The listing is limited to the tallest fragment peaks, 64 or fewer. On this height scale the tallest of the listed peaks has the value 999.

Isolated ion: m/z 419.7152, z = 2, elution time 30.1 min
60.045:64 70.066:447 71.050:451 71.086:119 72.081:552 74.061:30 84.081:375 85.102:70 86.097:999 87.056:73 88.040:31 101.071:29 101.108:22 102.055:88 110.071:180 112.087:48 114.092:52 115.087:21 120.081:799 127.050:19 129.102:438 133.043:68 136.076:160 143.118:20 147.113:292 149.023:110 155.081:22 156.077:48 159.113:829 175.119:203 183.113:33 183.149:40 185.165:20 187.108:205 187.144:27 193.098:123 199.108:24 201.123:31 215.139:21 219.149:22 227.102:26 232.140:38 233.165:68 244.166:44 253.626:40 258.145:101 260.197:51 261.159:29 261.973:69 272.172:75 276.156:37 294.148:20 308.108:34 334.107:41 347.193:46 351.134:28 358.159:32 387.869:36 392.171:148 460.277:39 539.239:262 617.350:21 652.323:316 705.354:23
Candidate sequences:
1. SVLFC[+57.0215]GR [98%]
Chemical formula: C36H59N11O10S; Calculated mass: 837.4167 Da; Precursor mass error: -1.0 ppm; Share of listed intensity explained: 53%; Bonds covered: 5 of 6; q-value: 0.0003; Source protein: Serpin B6 (SERPINB6, A0A8C0T7M8); Order not shown by the fragments: S1-V2
What each peak is: y1 (175.12); y2 (232.14); y3 (392.17); y4 (539.24); y5 (652.32); b2 (187.11); a1 (60.05); a2 (159.11); int(LF-CO) (233.17); int(LF) (261.16); int(FC[+57.0215]) (308.11); imm. V (72.08); imm. L/I (86.10); imm. R-NH3 (112.09); imm. F (120.08); imm. C(cam) (133.04)

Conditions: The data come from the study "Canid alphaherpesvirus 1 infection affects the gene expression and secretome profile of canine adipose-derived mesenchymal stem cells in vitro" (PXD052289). Sample species: Canis lupus familiaris. Experimental condition: material: secretome (conditioned medium) of adipose-derived mesenchymal stem cells; medium: DMEM low glucose. The peptides result from digestion with trypsin. The data come from Q Exactive Plus.